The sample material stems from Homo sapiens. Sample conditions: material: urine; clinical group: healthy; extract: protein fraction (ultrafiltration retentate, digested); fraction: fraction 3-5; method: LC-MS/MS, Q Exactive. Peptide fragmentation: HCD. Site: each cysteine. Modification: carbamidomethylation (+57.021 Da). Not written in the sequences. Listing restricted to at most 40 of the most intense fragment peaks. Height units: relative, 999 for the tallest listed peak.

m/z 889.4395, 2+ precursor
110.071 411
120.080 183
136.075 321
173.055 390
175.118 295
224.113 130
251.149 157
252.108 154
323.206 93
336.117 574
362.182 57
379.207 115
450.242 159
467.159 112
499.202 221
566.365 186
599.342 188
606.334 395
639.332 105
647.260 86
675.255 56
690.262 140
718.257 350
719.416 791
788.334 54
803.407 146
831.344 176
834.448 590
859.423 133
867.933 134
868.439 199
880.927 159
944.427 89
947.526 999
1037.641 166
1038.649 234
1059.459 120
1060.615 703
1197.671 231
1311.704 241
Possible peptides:
  (+43.01)-EYMNHLIDIGVAGFR | 99%
Modified residues: carbamylation on the N-terminus
Chemical formula: C79H120N22O23S
Precursor mass error: +1.5 ppm
Intensity explained: 83%
Cleavages seen: 12 of 14
Residues the ladder does not order: G10-V11, G13-F14
Ion assignments: y1 = 175.118, y3 = 379.207, y4 = 450.242, y6 = 606.334, y7 = 719.416, y8 = 834.448, y9 = 947.526, y10 = 1060.615, y11 = 1197.671, y11++ = 599.342, y12 = 1311.704, y14++ = 803.407, b1 = 173.055, b2 = 336.117, b3 = 467.159, b5 = 718.257, b6 = 831.344, b7 = 944.427, b8 = 1059.459, y3-NH3 = 362.182, a5 = 690.262, precursor-NH3++ = 880.927, internal NH-CO = 224.113, internal HL = 251.149, internal NH = 252.108, immonium H = 110.071, immonium F = 120.080, immonium Y = 136.075